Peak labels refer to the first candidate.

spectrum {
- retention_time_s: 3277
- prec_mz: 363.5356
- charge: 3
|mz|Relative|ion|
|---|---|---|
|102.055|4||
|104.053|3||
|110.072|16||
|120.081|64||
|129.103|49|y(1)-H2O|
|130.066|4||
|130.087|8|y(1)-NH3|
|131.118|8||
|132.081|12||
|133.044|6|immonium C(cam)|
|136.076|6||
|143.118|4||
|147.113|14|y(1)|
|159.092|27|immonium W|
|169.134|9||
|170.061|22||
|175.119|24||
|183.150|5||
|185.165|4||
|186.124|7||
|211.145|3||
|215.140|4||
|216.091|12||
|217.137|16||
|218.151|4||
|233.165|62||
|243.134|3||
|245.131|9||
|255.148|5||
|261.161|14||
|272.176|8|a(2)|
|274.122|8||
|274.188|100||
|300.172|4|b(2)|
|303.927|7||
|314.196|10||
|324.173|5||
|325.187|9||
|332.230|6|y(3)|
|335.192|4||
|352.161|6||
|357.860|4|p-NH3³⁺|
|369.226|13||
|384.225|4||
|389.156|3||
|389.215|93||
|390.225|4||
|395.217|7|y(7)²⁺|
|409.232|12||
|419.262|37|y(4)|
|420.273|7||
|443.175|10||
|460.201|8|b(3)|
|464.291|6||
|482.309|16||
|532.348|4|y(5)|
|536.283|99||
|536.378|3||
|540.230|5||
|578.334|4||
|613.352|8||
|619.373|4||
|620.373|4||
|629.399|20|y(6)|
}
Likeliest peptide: WLC[Carbamidomethyl]PLSGKK
Probability: 99%
Competing matches: n/a
Share of listed intensity explained: 21%; Backbone bonds with an ion: 6 of 8; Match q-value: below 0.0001; Protein match: Serrate RNA effector molecule homolog (Srrt, Q99MR6); Protein positions: 712-720; Precursor neutral mass: 1087.585 Da

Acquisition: Sample from Mus musculus. Experimental condition: genotype: wild type; health: healthy. The digest was prepared with trypsin. MS instrument: Q Exactive HF-X | fragmentation: HCD.